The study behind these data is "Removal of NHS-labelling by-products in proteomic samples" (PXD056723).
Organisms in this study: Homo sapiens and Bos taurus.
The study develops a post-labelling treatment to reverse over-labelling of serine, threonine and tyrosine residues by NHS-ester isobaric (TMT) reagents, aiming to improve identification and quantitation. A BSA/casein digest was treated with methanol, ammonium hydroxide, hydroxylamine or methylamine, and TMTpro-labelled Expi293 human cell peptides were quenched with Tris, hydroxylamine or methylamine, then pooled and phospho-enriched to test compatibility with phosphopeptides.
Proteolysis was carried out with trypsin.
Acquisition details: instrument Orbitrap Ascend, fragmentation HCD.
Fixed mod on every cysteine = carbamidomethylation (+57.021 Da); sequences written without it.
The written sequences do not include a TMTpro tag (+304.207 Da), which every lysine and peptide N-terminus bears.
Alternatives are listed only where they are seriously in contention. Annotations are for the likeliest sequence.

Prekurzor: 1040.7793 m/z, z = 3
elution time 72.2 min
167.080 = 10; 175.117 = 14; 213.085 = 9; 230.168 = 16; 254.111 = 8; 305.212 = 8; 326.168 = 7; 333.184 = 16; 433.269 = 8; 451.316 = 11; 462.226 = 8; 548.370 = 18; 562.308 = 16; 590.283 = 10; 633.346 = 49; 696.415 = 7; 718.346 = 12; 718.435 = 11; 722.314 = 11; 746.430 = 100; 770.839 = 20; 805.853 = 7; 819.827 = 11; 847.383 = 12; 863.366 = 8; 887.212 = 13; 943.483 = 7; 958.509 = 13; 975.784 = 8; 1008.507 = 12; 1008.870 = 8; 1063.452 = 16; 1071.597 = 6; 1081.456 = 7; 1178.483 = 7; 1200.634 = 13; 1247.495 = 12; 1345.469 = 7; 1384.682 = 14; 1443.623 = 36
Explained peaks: 746.430 -> b4, 633.346 -> b3, 1443.623 -> y13-H3PO4, 770.839 -> y14-H3PO4^2, 333.184 -> y3, 1063.452 -> y9, 562.308 -> b2, 175.117 -> y1, 1384.682 -> b10-H3PO4, 1200.634 -> b8, 958.509 -> b6, 1247.495 -> y11-H3PO4, 847.383 -> y7, 718.346 -> y6, 722.314 -> y13-H3PO4^2, 718.435 -> a4, 819.827 -> y14^2, 590.283 -> y5, 213.085 -> int PD, 433.269 -> b1, 305.212 -> whole tag, 462.226 -> y4, 1345.469 -> y11, 326.168 -> int IPD, 1178.483 -> y10, 1071.597 -> b7
Sequence: QEAIPDLEDS[Phospho]PPVS[Phospho]DSEEQQESAR, probability 99%
Molecular formula: C116[13C]7H197N31[15N]2O57P2
Calculated monoisotopic mass: 3119.3182 Da
Bond coverage: 17 of 23
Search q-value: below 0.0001
From protein: Death-inducer obliterator 1 (DIDO1, Q9BTC0)
Location: 796-819
Measured neutral mass: 3119.316 Da
Stretches of unproven order: P5-D6, D9-S10, P11-V13, S16-E17, S22-A23